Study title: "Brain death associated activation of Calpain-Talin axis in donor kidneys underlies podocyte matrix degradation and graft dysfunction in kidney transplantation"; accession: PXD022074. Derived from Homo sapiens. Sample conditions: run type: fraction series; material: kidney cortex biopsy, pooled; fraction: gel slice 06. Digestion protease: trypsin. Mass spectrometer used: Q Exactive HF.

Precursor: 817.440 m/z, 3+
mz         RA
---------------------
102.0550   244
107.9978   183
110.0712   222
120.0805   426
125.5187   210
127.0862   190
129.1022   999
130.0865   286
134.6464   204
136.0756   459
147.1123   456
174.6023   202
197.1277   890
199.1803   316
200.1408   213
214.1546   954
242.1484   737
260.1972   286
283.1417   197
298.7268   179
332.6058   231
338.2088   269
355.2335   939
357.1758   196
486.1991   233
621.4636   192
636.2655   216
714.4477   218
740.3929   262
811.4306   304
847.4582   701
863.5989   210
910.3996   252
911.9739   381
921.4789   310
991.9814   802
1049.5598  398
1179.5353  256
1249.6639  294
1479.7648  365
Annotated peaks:
147.1123: y1
260.1972: y2
1049.5598: y9
1479.7648: y13
740.3929: y13++
847.4582: y15++
911.9739: y16++
991.9814: y17++
242.1484: b2
355.2335: b3
129.1022: y1-H2O
130.0865: y1-NH3
338.2088: b3-NH3
214.1546: a2
811.4306: parent-H2O+++
102.0550: immonium E
136.0756: immonium Y
Proposed peptide: QLLLC(cam)ETLTETVYGDRGQLIK [90%]
Bonds covered: 9 of 20 | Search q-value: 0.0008 | Protein's organism: Homo sapiens | Order not fixed by the main ion series: Q1-L2, T7-L8, T9-V12, Y13-L19